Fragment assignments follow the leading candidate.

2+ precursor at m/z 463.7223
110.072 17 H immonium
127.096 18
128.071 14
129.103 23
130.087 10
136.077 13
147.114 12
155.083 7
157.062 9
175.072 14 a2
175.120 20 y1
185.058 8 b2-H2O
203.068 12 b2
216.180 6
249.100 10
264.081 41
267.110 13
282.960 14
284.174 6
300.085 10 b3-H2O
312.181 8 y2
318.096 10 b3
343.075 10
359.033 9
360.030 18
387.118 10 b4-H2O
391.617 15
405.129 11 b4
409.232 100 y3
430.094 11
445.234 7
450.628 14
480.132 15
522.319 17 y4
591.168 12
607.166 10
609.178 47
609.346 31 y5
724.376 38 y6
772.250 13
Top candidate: N(deam)SDSLPHR
Match confidence: near certain, 99%
Modifications: deamidation on N1
Molecular formula: C37H59N13O15
Monoisotopic mass: 925.4254 Da
Intensity explained: 45%
Source protein: N-alpha-acetyltransferase 15, NatA auxiliary subunit (NAA15, Q9BXJ9)
Organism: Homo sapiens
Neutral mass: 925.430 Da

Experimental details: This one is from Homo sapiens. The peptides result from digestion with trypsin. Fragmentation by HCD.